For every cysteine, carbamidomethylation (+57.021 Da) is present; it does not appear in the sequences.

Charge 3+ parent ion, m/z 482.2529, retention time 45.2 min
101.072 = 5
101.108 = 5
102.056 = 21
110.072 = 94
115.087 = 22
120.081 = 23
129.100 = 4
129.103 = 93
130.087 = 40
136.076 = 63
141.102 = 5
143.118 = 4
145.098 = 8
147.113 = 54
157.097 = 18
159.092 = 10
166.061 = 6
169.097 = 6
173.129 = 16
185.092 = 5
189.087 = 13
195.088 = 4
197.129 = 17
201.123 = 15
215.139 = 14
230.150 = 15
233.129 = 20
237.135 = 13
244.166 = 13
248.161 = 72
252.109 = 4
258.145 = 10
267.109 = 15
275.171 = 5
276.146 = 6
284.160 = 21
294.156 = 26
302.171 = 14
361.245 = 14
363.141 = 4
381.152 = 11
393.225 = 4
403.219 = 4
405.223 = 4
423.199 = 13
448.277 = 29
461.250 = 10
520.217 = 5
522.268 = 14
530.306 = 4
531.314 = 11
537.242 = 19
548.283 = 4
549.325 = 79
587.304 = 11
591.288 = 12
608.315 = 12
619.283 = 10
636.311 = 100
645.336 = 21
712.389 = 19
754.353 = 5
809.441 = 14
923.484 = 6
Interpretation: VGVHENPYTSLTK (very high, 98%)
Calculated mass: 1443.7358 Da; Error: +0.7 ppm; Share of listed intensity explained: 80%; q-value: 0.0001; Observed mass: 1443.737 Da
Peak labels: b6 = 636.311, immonium H = 110.072, a2 = 129.103, y5 = 549.325, y2 = 248.161, immonium Y = 136.076, y1 = 147.113, y1-NH3 = 130.087, y4 = 448.277, internal GVH = 294.156, internal TSL-H2O = 284.160, immonium E = 102.056, y6 = 712.389, b2 = 157.097, internal LT-H2O = 197.129, internal SL-CO = 173.129, y2-H2O = 230.150, internal HE = 267.109, internal SL = 201.123, y3 = 361.245, y7 = 809.441, b5 = 522.268, internal LT = 215.139, internal TSL = 302.171, internal GVHE = 423.199, internal TS = 189.087, internal VH = 237.135, a6 = 608.315, internal HEN = 381.152, y5-H2O = 531.314, b6-NH3 = 619.283, y8 = 923.484, immonium K = 101.108, b4 = 393.225, internal HEN-H2O = 363.141, internal TSLT = 403.219, y7 2+ = 405.223

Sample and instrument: The proteins underwent trypsin digestion. Source instrument: Q Exactive.